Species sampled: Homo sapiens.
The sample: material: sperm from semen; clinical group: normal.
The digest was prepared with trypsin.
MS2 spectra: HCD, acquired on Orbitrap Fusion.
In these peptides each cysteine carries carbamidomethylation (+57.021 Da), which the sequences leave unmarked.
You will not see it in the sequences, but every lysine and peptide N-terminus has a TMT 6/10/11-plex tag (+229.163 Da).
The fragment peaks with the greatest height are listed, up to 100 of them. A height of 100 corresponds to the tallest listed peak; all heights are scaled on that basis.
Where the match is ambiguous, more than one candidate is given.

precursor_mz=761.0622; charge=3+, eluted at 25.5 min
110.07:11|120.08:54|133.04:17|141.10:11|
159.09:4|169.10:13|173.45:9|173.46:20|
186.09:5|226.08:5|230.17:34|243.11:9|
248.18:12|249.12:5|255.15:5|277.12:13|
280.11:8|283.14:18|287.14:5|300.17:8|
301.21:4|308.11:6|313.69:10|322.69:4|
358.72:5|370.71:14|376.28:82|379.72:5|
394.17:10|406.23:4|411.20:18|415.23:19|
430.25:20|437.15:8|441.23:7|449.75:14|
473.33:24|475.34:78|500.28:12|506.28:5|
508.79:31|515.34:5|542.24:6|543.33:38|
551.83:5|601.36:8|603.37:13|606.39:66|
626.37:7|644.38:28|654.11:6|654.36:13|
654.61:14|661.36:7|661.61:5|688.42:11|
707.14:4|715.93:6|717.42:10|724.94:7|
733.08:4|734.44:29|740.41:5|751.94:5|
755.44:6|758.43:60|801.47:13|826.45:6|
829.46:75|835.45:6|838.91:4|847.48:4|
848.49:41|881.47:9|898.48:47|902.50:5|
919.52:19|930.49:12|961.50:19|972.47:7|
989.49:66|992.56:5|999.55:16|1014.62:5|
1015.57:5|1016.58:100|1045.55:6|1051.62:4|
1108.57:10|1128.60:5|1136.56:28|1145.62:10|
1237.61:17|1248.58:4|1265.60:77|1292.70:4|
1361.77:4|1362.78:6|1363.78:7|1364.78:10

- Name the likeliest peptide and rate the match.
  AEITNACFEPANQMVK
Confidence: very strong

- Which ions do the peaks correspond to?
  1016.58: y7
376.28: y1
475.34: y2
1265.60: b9
829.46: b6
989.49: b7
606.39: y3
758.43: b5
120.08: immonium F
848.49: y5
543.33: b3
230.17: cleaved tag
508.79: y7 2+
734.44: y4
1136.56: b8
644.38: b4
430.25: b2
961.50: a7
919.52: y6
283.14: internal PAN
411.20: internal PANQ
133.04: immonium C(cam)
1237.61: a9
999.55: y7-NH3
277.12: internal FE
169.10: internal PA
801.47: a6
500.28: y7-NH3 2+
141.10: internal PA-CO
1145.62: y8
1108.57: a8
717.42: y4-NH3
243.11: internal NQ
437.15: internal CFE
280.11: internal CF-CO
972.47: b7-NH3
626.37: b4-H2O
542.24: internal PANQM
308.11: internal CF
740.41: b5-H2O
515.34: a3
186.09: internal NA
287.14: internal TNA
1128.60: y8-NH3
249.12: internal FE-CO
902.50: y6-NH3
1292.70: y9
301.21: b1
1248.58: b9-NH3

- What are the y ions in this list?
  y1, y2, y3, y4, y5, y6, y7, y8 and y9.

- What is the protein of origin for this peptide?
  Tubulin alpha-1A chain (TUBA1A, Q71U36), residues 289 to 304 (not unique: other genes encoding it, 5).

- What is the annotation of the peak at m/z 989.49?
  m/z 989.49 is due to b7, that is, the first 7 residues (AEITNAC), charge 1+.